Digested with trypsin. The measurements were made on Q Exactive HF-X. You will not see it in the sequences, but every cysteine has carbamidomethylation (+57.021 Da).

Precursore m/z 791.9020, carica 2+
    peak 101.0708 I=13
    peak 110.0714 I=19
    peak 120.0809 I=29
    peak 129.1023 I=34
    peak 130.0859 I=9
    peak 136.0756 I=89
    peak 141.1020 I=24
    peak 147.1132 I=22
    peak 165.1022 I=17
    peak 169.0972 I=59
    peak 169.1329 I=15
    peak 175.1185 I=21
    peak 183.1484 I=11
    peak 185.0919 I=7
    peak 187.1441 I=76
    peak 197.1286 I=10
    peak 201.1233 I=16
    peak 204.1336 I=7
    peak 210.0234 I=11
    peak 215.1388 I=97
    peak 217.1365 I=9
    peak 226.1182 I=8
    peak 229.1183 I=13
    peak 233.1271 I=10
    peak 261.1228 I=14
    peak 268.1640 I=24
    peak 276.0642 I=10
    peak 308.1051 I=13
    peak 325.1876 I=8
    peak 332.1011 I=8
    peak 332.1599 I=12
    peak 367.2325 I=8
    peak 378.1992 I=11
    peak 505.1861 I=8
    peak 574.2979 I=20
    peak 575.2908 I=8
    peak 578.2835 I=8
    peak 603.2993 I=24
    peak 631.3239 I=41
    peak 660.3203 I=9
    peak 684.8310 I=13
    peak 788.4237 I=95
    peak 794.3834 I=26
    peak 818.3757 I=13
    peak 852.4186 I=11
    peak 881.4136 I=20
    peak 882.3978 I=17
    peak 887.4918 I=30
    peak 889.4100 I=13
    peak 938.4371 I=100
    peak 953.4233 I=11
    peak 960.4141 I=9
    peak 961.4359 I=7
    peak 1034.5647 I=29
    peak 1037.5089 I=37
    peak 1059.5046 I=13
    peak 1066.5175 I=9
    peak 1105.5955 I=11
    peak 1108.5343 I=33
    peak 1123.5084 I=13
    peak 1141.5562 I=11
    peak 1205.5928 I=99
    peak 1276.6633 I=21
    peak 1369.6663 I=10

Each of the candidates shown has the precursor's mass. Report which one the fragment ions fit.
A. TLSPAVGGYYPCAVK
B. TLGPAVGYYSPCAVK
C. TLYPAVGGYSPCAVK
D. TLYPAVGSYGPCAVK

Option D. b and y ions matched to peaks: 4 for A, 4 for B, 11 for C and 13 for D.

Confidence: near certain, 99%
Peak identities: y1 147.11, y5 574.30, y6 631.32, y7 794.38, y8 881.41, y9 938.44, y10 1037.51, y11 1108.53, y12 1205.59, y12++ 603.30, y13++ 684.83, b2 215.14, b3 378.20, y1-H2O 129.10, y1-NH3 130.09, b2-H2O 197.13, a2 187.14, int PA-CO 141.10, int PA 169.10, int YP-CO 233.13, int YP 261.12, int PAV 268.16, int PAVG 325.19, int YPA 332.16, Y immonium 136.08